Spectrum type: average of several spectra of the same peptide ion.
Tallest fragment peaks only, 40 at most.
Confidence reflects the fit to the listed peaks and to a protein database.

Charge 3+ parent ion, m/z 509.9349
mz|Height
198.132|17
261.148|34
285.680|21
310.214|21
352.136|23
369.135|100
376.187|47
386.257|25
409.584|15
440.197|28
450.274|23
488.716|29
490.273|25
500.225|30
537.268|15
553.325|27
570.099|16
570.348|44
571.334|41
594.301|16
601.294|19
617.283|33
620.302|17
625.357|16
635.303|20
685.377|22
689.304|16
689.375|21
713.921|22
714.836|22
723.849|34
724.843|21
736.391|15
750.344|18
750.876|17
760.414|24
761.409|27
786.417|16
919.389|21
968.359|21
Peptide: EEQLLETDPVLNK
Est. probability: 99%
Modified residues: none; Chemical formula: C66H110N16O25; Explained intensity: 29%; Order not fixed by the main ion series: E1-L4, L5-E6, P9-L11, N12-K13
Marked peaks: 261.15 is y2; 570.35 is y5; 285.68 is y5^2; 685.38 is y6; 786.42 is y7; 500.23 is b4; 553.33 is y5-17; 369.14 is b3-18

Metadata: The sample was obtained from Zea mays. Peptides were fragmented with CID.